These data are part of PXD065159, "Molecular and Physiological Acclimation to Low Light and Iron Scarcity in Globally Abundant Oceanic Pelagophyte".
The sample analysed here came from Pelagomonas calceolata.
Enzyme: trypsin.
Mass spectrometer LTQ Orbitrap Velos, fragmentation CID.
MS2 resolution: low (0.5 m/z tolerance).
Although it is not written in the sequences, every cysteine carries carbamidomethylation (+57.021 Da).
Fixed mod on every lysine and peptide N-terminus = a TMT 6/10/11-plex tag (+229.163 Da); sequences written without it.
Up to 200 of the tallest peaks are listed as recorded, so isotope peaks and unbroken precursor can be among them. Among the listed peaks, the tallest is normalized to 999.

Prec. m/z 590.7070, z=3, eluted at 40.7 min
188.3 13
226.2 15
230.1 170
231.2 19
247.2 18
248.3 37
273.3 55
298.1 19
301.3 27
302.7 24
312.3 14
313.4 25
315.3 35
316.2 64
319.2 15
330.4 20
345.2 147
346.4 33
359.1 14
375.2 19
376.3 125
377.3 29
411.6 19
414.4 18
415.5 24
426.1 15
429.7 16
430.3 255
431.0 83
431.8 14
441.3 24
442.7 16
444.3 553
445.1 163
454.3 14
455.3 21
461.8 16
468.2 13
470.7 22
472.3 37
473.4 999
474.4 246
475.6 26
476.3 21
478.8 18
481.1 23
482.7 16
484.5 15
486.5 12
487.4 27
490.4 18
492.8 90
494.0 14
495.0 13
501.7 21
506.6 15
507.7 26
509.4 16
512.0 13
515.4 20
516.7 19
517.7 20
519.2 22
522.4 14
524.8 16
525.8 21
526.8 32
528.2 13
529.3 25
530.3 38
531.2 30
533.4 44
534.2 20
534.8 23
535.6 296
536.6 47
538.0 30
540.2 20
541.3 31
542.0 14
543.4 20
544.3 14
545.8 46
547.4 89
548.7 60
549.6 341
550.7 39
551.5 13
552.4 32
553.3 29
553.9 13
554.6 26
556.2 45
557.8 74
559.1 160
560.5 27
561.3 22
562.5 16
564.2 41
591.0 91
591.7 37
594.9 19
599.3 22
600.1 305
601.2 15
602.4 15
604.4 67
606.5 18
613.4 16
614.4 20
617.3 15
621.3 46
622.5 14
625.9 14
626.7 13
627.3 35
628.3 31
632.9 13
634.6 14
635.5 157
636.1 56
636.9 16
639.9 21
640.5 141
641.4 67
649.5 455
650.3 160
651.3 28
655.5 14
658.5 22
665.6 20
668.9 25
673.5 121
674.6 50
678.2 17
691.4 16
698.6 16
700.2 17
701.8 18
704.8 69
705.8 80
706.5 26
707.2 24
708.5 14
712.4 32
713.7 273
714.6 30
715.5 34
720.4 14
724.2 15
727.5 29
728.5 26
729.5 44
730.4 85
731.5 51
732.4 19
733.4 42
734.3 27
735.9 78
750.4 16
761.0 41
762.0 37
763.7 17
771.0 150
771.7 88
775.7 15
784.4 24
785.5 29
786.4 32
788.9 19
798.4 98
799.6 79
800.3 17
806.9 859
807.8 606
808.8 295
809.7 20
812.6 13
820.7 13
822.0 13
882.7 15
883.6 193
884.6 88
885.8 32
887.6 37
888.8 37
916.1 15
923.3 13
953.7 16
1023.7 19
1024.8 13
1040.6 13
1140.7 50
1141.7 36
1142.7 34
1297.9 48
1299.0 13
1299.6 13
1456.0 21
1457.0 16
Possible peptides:
#1 DQGKPITVPK [very strong, 99%]
Formula: C72[13C]12H143N16[15N]3O21; Explained intensity: 34%; Backbone bonds with an ion: 8 of 9; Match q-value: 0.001
Peak identities: 345.2 is b1; 376.3 is y1; 377.3 is y1+i; 444.3 is b4^2; 473.4 is y2; 474.4 is y2+i; 492.8 is b5^2; 530.3 is b3; 549.6 is b6^2; 600.1 is b7^2; 640.5 is b8-18^2 or y8-18^2; 649.5 is y8^2 or b8^2; 673.5 is y4; 674.6 is y4+i; 713.7 is y9^2; 883.6 is y6; 884.6 is y6+i; 887.6 is b4